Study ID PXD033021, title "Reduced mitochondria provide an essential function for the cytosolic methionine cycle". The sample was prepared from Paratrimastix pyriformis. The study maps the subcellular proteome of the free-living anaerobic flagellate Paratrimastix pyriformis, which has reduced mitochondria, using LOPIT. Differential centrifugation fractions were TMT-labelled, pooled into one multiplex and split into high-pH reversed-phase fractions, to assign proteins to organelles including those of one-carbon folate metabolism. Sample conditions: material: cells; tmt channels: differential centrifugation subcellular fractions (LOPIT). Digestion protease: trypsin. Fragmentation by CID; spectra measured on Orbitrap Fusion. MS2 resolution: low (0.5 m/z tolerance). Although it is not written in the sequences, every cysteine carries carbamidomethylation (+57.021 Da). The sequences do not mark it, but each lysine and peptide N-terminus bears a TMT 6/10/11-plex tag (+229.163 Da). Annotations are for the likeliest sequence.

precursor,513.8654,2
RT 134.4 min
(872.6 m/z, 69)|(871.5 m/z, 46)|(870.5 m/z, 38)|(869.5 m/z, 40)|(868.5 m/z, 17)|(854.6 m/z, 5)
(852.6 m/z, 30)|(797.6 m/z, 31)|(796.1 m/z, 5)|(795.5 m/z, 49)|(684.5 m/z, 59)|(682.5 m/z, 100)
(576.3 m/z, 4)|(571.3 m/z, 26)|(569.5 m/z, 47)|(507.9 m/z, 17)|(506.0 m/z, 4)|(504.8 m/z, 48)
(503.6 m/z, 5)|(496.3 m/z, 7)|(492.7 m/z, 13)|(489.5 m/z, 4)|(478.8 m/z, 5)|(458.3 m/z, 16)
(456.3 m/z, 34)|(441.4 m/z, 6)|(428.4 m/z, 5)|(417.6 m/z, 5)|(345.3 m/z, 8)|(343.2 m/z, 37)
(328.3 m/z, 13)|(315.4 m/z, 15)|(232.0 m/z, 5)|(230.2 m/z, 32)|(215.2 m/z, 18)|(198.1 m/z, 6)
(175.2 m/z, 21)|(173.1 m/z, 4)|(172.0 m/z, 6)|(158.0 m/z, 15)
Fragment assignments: 175.2: y1 +R; 232.0: y2 +G; 345.3: y3 +L; 458.3: y4 +L; 571.3: y5 +L; 684.5: y6 +L; 343.2: b1 +L; 456.3: b2 +L; 569.5: b3 +L; 682.5: b4 +L; 795.5: b5 +L; 852.6: b6 +G; 328.3: y3-NH3; 441.4: y4-NH3; 315.4: a1; 428.4: a2; 504.8: prec-H2O(2+)
Hits:
- LLLLLGR, 99%
Molecular formula: C46[13C]4H92N11[15N]O10
Theoretical neutral mass: 1025.7164 Da
Matched intensity: 57%
Cleavages seen: 6 of 6
Observed mass: 1025.716 Da